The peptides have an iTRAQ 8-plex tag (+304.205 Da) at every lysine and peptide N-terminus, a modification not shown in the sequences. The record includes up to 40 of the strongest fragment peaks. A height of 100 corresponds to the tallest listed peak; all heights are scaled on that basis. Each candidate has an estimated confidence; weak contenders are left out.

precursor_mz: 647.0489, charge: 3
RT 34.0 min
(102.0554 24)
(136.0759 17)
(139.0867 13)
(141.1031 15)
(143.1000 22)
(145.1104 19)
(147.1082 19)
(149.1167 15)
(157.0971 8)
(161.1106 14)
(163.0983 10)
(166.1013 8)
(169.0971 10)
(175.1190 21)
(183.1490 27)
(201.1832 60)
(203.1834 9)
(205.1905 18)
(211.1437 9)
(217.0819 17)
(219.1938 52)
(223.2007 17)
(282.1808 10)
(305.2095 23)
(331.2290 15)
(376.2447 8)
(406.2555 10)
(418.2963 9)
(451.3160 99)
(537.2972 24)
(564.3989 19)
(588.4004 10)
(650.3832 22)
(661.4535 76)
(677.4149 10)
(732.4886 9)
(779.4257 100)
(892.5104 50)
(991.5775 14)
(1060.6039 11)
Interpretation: TMLELVSEAPIK
Probability: 99%
Bond coverage: 10 of 11; Observed mass: 1938.125 Da; Residues the ladder does not order: S7-E8
Annotation:
451.3160	y_1
564.3989	y_2
661.4535	y_3
331.2290	y_3^2+
732.4886	y_4
406.2555	b_1
537.2972	b_2
650.3832	b_3
779.4257	b_4
892.5104	b_5
991.5775	b_6
1060.6039	b_7-H2O
141.1031	int AP-CO
169.0971	int AP
183.1490	int PI-CO
211.1437	int PI
217.0819	int SE
282.1808	int API
102.0554	imm(E)
305.2095	cleaved tag

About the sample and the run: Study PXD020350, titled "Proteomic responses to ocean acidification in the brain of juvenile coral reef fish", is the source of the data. The sample comes from Acanthochromis polyacanthus. Sample conditions: material: whole brain; time: juvenile, 5 weeks old; extract: protein, tryptic peptides, SCX fractionated; mixed channels: control and elevated CO2 (short-term, long-term, inter-generational) for sensitive and tolerant parental phenotypes. The digest was prepared with trypsin. Acquisition was done on Q Exactive HF.